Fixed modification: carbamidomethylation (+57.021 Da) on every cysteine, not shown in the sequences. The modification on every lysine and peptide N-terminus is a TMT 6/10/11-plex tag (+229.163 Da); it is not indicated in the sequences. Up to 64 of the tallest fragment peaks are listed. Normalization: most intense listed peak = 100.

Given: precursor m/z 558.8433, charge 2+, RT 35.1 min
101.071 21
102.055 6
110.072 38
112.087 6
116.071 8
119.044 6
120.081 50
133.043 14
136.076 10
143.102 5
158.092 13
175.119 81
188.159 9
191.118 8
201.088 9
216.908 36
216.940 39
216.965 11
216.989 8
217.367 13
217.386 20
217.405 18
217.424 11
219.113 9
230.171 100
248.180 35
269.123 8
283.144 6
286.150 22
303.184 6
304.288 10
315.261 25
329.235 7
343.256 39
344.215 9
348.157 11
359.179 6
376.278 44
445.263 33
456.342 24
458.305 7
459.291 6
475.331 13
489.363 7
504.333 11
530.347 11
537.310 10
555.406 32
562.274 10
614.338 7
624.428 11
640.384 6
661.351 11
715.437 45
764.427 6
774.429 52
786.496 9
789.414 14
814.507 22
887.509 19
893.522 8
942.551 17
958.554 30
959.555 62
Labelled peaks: 175.119 is y1, 562.274 is y4, 661.351 is y5, 774.429 is y6, 343.256 is b1, 456.342 is b2, 555.406 is b3, 715.437 is b4, 814.507 is b5, 942.551 is b6, 158.092 is y1-NH3, 286.150 is y2-NH3, 315.261 is a1, 101.071 is imm. Q, 112.087 is imm. R-NH3, 133.043 is imm. C(cam), 230.171 is tag ion
Match: ILVCVQR, 80% / LLVCVQR, 20%
I/L variants: identical fragment masses.
Observed mass: 1115.672 Da

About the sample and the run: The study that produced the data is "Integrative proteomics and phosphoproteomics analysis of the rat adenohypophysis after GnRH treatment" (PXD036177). The sample was sourced from Rattus norvegicus. Experimental condition: material: adenohypophysis; multiplexed conditions: negative control and GnRH (gonadorelin) treated. Cleavage enzyme: trypsin. Measured on Q Exactive HF (HCD).